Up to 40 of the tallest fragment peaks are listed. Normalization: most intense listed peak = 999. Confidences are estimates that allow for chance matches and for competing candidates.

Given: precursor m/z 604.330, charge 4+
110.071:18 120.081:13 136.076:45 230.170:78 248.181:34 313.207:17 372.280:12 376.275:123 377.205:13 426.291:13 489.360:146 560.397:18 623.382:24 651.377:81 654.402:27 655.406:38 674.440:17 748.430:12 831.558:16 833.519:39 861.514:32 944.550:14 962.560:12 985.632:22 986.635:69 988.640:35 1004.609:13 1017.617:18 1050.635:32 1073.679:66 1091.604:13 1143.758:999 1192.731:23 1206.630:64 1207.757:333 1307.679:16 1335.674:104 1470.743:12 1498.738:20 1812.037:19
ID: [+229.1629]-LNGHPITEDEYLENALK[+229.1629]
Probability correct: 99%
Chemical formula: C102[13C]8H174N24[15N]2O34 | Backbone bonds with an ion: 12 of 16 | Protein match: Guanylate-binding protein 6 (GBP6, Q6ZN66) | Residues: 189-205 | Measured neutral mass: 2413.291 Da | Order not fixed by the main ion series: L1-H4, L12-E13
Identified fragments:
110.071 imm. H
136.076 imm. Y
230.170 tag ion
376.275 y1
489.360 y2
560.397 y3
623.382 a4
651.377 b4
674.440 y4
748.430 b5
833.519 a6
861.514 b6
944.550 b7-H2O
962.560 b7
1091.604 b8
1206.630 b9
1307.679 a10
1335.674 b10
1470.743 a11
1498.738 b11

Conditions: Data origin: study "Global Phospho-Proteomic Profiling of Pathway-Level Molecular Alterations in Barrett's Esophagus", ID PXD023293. The sample was prepared from Homo sapiens. Experimental condition: material: esophageal biopsy; multiplexed: Barrett's esophagus, paired adjacent normal and non-Barrett's control biopsies. Digestion was done with trypsin. The mass spectrometer used for acquisition was Q Exactive HF-X. Fragments with a clear isotope pattern were recalculated as singly charged ions.